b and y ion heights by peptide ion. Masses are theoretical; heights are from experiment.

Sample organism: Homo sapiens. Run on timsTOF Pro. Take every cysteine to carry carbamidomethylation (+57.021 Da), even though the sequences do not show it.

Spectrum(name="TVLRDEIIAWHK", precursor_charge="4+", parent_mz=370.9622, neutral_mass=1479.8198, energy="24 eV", MZ=[284.172, 541.288, 654.372, 585.336, 470.251, 714.378, 470.309, 767.456], relInt=[1000, 626, 617, 561, 505, 505, 411, 355], annotation=["y(2)", "y(4)", "y(5)", "b(5)", "y(3)", "b(6)", "b(4)", "y(6)"])

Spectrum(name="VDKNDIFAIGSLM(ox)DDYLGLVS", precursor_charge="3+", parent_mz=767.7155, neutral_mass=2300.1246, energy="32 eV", MZ=[1049.014, 992.472, 343.179, 1160.595, 685.352, 1016.541, 825.888, 832.420, 903.457, 637.343], relInt=[1000, 827, 787, 646, 626, 620, 606, 440, 413, 280], annotation=["b(19)²⁺", "b(18)²⁺", "b(6)²⁺", "b(11)", "b(6)", "b(9)", "b(15)²⁺", "b(7)", "b(8)", "b(12)²⁺"])

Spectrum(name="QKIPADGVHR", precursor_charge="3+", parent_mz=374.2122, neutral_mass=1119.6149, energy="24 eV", MZ=[583.295, 376.196, 751.385, 405.229, 370.245, 468.268, 654.332, 312.178], relInt=[1000, 981, 824, 750, 648, 602, 546, 491], annotation=["y(5)", "y(7)²⁺", "y(7)", "b(8)²⁺", "b(3)", "y(4)", "y(6)", "y(2)"])

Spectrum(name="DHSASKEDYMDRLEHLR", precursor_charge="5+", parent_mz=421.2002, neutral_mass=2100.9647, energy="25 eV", MZ=[535.282, 469.762, 738.849, 425.262, 288.203, 674.327, 253.093, 378.170, 640.248, 802.896, 412.248, 411.162, 340.125, 498.194], relInt=[1000, 920, 849, 817, 770, 730, 722, 714, 651, 611, 603, 571, 341, 182], annotation=["y(8)²⁺", "y(7)²⁺", "y(11)²⁺", "y(3)", "y(2)", "y(10)²⁺", "b(2)", "b(7)²⁺", "b(11)²⁺", "y(12)²⁺", "y(6)²⁺", "b(4)", "b(3)", "b(5)"])

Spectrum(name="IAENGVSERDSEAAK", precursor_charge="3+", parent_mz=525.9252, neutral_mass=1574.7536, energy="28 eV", MZ=[546.270, 631.802, 731.842, 696.323, 574.781, 496.736, 1262.597, 505.262, 992.464, 1148.554, 289.187, 776.390], relInt=[1000, 730, 693, 657, 621, 555, 401, 372, 365, 350, 168, 153], annotation=["y(10)²⁺", "y(12)²⁺", "y(14)²⁺", "y(13)²⁺", "y(11)²⁺", "y(9)²⁺", "y(12)", "y(5)", "y(9)", "y(11)", "y(3)", "y(7)"])

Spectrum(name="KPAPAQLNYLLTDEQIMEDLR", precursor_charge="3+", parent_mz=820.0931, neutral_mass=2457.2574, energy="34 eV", MZ=[492.269, 548.811, 605.353, 1033.498, 841.941, 517.253, 898.483, 655.877, 532.273, 663.313, 713.390, 1096.615, 904.456, 403.230, 983.531, 625.290, 777.912, 465.282, 1249.573, 1425.774, 288.203, 1148.525, 1362.657, 820.468, 593.341, 452.731, 776.397, 1209.699, 706.425], relInt=[1000, 850, 821, 800, 793, 750, 743, 693, 679, 628, 550, 529, 428, 421, 414, 393, 393, 386, 386, 379, 364, 336, 329, 314, 307, 264, 257, 143, 64], annotation=["b(9)²⁺", "b(10)²⁺", "b(11)²⁺", "y(8)", "b(15)²⁺", "y(8)²⁺", "b(16)²⁺", "b(12)²⁺", "y(4)", "y(5)", "b(13)²⁺", "b(10)", "y(7)", "y(3)", "b(9)", "y(10)²⁺", "b(14)²⁺", "b(5)", "y(10)", "b(13)", "y(2)", "y(9)", "y(11)", "b(8)", "b(6)", "y(7)²⁺", "y(6)", "b(11)", "b(7)"])

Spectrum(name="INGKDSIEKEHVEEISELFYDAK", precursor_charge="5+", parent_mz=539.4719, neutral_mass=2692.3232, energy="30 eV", MZ=[861.439, 218.150, 885.435, 643.309, 804.897, 496.240, 493.269, 675.854, 969.476, 756.393, 615.310, 333.177, 528.278, 854.907], relInt=[1000, 740, 733, 637, 603, 548, 541, 493, 438, 418, 411, 322, 219, 151], annotation=["b(15)²⁺", "y(2)", "y(7)", "y(5)", "b(14)²⁺", "y(4)", "b(9)²⁺", "b(12)²⁺", "b(17)²⁺", "y(6)", "b(6)", "y(3)", "b(5)", "y(14)²⁺"])

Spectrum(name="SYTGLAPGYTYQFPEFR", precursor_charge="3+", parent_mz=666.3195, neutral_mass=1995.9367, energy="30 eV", MZ=[451.230, 274.645, 1011.478, 695.351, 702.833, 352.150, 522.256, 322.187, 823.410, 548.283, 823.404, 986.473, 794.893, 910.430, 1087.521], relInt=[1000, 931, 931, 809, 800, 748, 687, 678, 635, 565, 487, 478, 417, 391, 200], annotation=["y(3)", "y(4)²⁺", "b(10)", "y(5)", "y(11)²⁺", "b(3)", "b(5)", "y(2)", "y(6)", "y(4)", "y(14)²⁺", "y(7)", "y(13)²⁺", "b(9)", "y(8)"])

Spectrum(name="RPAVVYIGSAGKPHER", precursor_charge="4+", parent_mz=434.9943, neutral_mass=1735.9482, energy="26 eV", MZ=[538.273, 686.398, 469.744, 723.390, 523.335, 424.267, 441.220, 526.286, 397.717, 794.427, 441.233, 881.459, 666.368, 325.198, 938.480], relInt=[1000, 365, 291, 269, 262, 232, 210, 178, 173, 168, 158, 143, 138, 136, 99], annotation=["y(4)", "b(6)", "y(9)²⁺", "y(6)", "b(5)", "b(4)", "y(3)", "y(10)²⁺", "y(7)²⁺", "y(7)", "y(8)²⁺", "y(8)", "y(5)", "b(3)", "y(9)"])

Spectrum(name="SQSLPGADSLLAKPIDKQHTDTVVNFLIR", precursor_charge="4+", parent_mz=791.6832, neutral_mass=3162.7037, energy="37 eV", MZ=[513.267, 761.467, 948.521, 1012.568, 1104.629, 288.203, 1161.171, 216.098, 1297.719, 303.130, 683.372, 860.535, 785.939, 843.452, 657.862, 961.583, 956.468, 416.214, 1442.775, 1326.229, 548.355, 721.891, 1076.610, 1102.071, 1177.658, 1048.087, 1152.595, 662.398], relInt=[1000, 984, 928, 848, 848, 784, 784, 688, 680, 672, 664, 632, 616, 608, 600, 536, 528, 512, 384, 376, 328, 320, 320, 320, 288, 248, 160, 72], annotation=["b(5)", "y(6)", "y(16)²⁺", "y(17)²⁺", "y(19)²⁺", "y(2)", "y(20)²⁺", "b(2)", "y(23)²⁺", "b(3)", "b(14)²⁺", "y(7)", "y(13)²⁺", "y(14)²⁺", "y(11)²⁺", "y(8)", "b(10)", "b(4)", "y(12)", "y(24)²⁺", "y(4)", "y(12)²⁺", "y(9)", "b(21)²⁺", "y(10)", "y(18)²⁺", "b(22)²⁺", "y(5)"])

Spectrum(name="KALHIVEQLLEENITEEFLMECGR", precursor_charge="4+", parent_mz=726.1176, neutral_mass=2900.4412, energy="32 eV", MZ=[460.272, 1032.620, 702.398, 1170.492, 1145.704, 563.366, 814.358, 521.214, 912.407, 652.254, 815.962, 791.477, 765.338, 1271.539, 1041.449], relInt=[1000, 1000, 958, 771, 760, 625, 625, 615, 583, 573, 573, 542, 490, 354, 240], annotation=["b(8)²⁺", "b(9)", "b(12)²⁺", "y(9)", "b(10)", "b(5)", "y(13)²⁺", "y(4)", "y(7)", "y(5)", "b(14)²⁺", "b(7)", "y(6)", "y(10)", "y(8)"])

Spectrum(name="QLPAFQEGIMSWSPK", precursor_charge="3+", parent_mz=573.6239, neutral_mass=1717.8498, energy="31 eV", MZ=[604.309, 735.349, 410.240, 368.178, 871.431, 905.455, 331.198, 244.166, 984.515, 424.720, 1034.498, 848.433, 517.277, 339.203, 685.367, 242.150, 557.308], relInt=[1000, 869, 661, 656, 625, 557, 516, 480, 389, 344, 335, 276, 258, 222, 222, 217, 213], annotation=["y(5)", "y(6)", "b(4)", "y(6)²⁺", "b(8)", "y(8)", "y(3)", "y(2)", "b(9)", "y(7)²⁺", "y(9)", "y(7)", "y(4)", "b(3)", "b(6)", "b(2)", "b(5)"])

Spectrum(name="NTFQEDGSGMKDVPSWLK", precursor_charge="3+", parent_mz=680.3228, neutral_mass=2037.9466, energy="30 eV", MZ=[652.837, 363.166, 912.435, 774.872, 260.197, 1304.667, 630.361, 729.429, 844.456, 838.901, 446.276, 491.225, 620.267, 972.551], relInt=[1000, 922, 861, 639, 539, 533, 505, 483, 483, 450, 395, 300, 261, 50], annotation=["y(12)²⁺", "b(3)", "y(16)²⁺", "y(14)²⁺", "y(2)", "y(12)", "y(5)", "y(6)", "y(7)", "y(15)²⁺", "y(3)", "b(4)", "b(5)", "y(8)"])